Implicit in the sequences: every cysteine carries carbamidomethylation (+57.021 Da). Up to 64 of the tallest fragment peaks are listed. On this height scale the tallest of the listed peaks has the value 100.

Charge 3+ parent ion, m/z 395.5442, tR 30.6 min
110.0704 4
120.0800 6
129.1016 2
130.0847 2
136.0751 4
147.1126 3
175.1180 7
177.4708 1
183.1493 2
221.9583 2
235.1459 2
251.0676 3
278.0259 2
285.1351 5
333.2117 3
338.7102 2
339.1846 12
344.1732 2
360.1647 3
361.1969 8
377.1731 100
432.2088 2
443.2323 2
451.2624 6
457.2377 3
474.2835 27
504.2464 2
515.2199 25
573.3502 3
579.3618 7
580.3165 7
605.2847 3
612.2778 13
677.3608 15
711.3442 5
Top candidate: NREDPVIWR
Confidence: 0.99
Elemental formula: C52H81N17O15
Monoisotopic mass: 1183.6098 Da
Precursor mass error: +0.8 ppm
Explained intensity: 30%
Bonds covered: 5 of 8
Source protein: Cytosolic Fe-S cluster assembly factor Nubp2 homolog (Nubp2, Q9VPD2)
Protein positions: 90-98
Species: Drosophila melanogaster
Order not shown by the fragments: N1-D4
Peak identities: 175.1180 y1, 344.1732 y2-NH3, 361.1969 y2, 474.2835 y3, 515.2199 b4, 573.3502 y4, 612.2778 b5, 711.3442 b6

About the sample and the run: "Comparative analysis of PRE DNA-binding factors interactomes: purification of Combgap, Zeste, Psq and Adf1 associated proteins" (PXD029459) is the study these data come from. The biological material was derived from Drosophila melanogaster. The peptides come from proteins digested with trypsin. The data come from Orbitrap Fusion Lumos.